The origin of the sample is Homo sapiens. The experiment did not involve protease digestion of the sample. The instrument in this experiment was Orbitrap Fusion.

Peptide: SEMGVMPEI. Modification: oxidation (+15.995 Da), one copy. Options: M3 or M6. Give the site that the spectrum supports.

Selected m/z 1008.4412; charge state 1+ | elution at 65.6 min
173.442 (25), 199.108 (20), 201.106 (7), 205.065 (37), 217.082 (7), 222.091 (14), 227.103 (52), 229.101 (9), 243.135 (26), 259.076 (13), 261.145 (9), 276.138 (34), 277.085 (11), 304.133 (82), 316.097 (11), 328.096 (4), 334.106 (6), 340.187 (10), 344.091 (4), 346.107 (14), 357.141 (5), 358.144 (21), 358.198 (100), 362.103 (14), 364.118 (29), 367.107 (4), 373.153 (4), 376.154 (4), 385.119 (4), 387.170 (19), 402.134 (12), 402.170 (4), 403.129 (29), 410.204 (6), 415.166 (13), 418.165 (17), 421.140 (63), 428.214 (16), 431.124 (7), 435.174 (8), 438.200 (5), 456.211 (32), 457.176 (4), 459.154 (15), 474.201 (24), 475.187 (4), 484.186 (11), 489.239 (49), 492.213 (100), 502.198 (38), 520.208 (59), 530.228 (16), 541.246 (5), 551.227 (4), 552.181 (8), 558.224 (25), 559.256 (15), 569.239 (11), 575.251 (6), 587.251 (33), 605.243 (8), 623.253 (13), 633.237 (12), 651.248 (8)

It is M3, and not M6, that fits b4 at 421.140, y4 at 489.239 and b5 at 520.208. It sits on M3: SEM[Oxidation]GVMPEI.

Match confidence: 99%
Peak identities:
  217.082 b2
  243.135 y2-H2O
  261.145 y2
  304.133 internal-M[Oxidation]GV
  316.097 internal-EM[Oxidation]G-H2O
  334.106 internal-EM[Oxidation]G
  340.187 y3-H2O
  357.141 b4-CH4SO
  358.144 internal-MPE
  358.198 y3
  364.118 b3
  403.129 b4-H2O
  421.140 b4
  435.174 internal-M[Oxidation]GVM
  456.211 b5-CH4SO
  489.239 y4
  492.213 a5
  502.198 b5-H2O
  520.208 b5
  587.251 b6-CH4SO
  623.253 a6
  633.237 b6-H2O
  651.248 b6